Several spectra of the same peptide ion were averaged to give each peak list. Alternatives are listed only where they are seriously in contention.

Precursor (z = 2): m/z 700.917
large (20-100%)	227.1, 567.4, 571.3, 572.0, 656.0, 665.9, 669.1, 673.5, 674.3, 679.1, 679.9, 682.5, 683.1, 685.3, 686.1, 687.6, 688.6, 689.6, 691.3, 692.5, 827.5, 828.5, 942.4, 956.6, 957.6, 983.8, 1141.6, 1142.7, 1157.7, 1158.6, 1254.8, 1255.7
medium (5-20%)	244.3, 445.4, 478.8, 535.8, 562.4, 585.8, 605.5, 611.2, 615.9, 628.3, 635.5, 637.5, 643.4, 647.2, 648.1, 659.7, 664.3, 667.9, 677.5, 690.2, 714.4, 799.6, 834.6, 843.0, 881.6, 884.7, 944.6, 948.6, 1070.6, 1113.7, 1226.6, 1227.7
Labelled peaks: 445.4 -> y4, 687.6 -> y6 +LE, 834.6 -> y7 +F, 1157.7 -> y10 +PLL, 244.3 -> b2 +SR, 567.4 -> b5 +PLL, 714.4 -> b6 +F, 827.5 -> b7 +L, 956.6 -> b8 +E, 478.8 -> b8++, 1070.6 -> b9 +N, 535.8 -> b9++, 1141.6 -> b10 +A, 571.3 -> b10++, 1254.8 -> b11 +I, 227.1 -> b2-NH3, 1113.7 -> a10, 828.5 -> b7 iso1, 957.6 -> b8 iso1, 1142.7 -> b10 iso1, 1158.6 -> y10 iso1, 1255.7 -> b11 iso1
Call: SRPLLFLENAIK
Match confidence: confident
Mods: none | Monoisotopic mass: 1399.8187 Da | Share of listed intensity explained: 46% | Protein: U3 small nucleolar RNA-associated protein 10 (utp10, O60179) | Position in protein: 155-166 | Species: Schizosaccharomyces pombe | Order not shown by the fragments: S1-R2, P3-L5

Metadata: Biological source: Schizosaccharomyces pombe. Dissociation method: CID. Fragments were measured at unit resolution, so match them within 0.5 m/z.